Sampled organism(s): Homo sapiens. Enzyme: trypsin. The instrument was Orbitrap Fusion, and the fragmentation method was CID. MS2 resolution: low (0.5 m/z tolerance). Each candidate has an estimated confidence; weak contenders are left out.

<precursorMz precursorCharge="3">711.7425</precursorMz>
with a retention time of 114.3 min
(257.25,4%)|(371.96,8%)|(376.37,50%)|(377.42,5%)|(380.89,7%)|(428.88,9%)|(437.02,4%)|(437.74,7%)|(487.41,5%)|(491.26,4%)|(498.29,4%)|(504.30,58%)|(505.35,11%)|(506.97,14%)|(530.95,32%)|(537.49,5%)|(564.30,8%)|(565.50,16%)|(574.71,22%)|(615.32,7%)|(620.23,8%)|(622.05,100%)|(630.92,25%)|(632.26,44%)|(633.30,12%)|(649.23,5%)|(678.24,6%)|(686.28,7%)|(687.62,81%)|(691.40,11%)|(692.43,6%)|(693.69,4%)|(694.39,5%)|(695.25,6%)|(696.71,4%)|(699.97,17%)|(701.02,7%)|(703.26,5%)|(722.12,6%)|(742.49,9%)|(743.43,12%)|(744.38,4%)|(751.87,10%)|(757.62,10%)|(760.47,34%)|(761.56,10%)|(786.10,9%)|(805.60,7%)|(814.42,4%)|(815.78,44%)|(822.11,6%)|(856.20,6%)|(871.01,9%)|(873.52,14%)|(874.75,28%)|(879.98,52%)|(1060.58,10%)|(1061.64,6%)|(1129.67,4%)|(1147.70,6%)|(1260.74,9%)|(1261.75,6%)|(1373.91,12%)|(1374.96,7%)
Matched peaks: 376.37 is y1, 504.30 is y2, 632.26 is y3, 760.47 is y4, 380.89 is y4++, 873.52 is y5, 537.49 is y7++, 874.75 is b5, 1060.58 is b6, 530.95 is b6++, 1147.70 is b7, 574.71 is b7++, 1260.74 is b8, 1373.91 is b9, 687.62 is b9++, 751.87 is b10++, 815.78 is b11++, 487.41 is y2-NH3, 615.32 is y3-NH3, 743.43 is y4-NH3, 1129.67 is b7-H2O, 565.50 is b7-H2O++, 742.49 is y4-H2O or b10-H2O++, 377.42 is y1 isotope, 505.35 is y2 isotope, 633.30 is y3 isotope, 744.38 is y4-NH3 isotope, 761.56 is y4 isotope, 1061.64 is b6 isotope, 1261.75 is b8 isotope, 1374.96 is b9 isotope
Interpretation: (tmt)-MLETK(ac)WSLLQQQK(tmt) [high]
Modifications: a TMT 6/10/11-plex tag on the N-terminus, acetylation on K5 and a TMT 6/10/11-plex tag on K13; Calculated mass: 2132.2069 Da; Error: -0.6 ppm; Bond coverage: 8 of 12; Neutral mass: 2132.206 Da; Order taken from the database: M1-K5